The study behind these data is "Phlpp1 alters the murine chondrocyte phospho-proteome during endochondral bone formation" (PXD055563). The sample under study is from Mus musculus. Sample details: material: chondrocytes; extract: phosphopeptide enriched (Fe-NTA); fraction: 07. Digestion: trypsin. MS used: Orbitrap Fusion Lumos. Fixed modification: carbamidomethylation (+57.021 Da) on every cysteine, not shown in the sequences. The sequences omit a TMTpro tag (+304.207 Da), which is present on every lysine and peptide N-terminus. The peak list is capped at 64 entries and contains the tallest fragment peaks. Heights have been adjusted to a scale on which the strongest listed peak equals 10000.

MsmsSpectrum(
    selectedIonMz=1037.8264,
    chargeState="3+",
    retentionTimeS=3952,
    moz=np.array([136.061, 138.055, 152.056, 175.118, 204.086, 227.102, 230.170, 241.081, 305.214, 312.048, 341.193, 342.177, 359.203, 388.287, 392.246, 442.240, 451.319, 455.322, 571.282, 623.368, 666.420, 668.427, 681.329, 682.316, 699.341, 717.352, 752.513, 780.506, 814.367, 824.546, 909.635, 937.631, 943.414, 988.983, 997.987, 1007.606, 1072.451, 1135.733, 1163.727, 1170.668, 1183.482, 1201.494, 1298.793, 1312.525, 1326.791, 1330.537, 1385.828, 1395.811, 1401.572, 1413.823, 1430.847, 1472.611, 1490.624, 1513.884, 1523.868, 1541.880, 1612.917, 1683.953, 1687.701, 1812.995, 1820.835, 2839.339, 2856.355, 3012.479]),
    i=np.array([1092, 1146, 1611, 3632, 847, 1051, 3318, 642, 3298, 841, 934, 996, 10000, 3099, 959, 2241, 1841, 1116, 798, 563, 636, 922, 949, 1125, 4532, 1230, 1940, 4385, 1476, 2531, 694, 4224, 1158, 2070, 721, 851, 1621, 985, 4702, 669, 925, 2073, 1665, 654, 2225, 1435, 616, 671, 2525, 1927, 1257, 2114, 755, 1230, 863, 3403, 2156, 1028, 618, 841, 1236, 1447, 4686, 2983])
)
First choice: SKLPEYSQAAEEEEDQET[Phospho]PSR [confident]
Calculated mass: 3110.4578 Da; Error: -0.1 ppm; Intensity explained: 61%; Bonds covered: 12 of 20; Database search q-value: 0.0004; Species: Mus musculus; Precursor neutral mass: 3110.457 Da
Peak annotations:
ion	m/z
y1 +R	175.118
y3 +PS	359.203
b1 +S	392.246
b2 +K	824.546
b3 +L	937.631
b5 +PE	1163.727
b6 +Y	1326.791
b7 +S	1413.823
b8 +Q	1541.880
b9 +A	1612.917
b10 +A	1683.953
b11 +E	1812.995
y3-H2O	341.193
y3-NH3	342.177
y4-H3PO4	442.240
y5-H3PO4	571.282
y6-H3PO4	699.341
y7-H3PO4	814.367
y8-H3PO4	943.414
y9-H3PO4	1072.451
y10-H3PO4	1201.494
y11-H3PO4	1330.537
y12-H3PO4	1401.572
y13-H3PO4	1472.611
y15-H3PO4	1687.701
b7-H2O	1395.811
b8-H2O	1523.868
a3	909.635
a5	1135.733
a6	1298.793
a7	1385.828
a8	1513.884
int PE	227.102
intact tag	305.214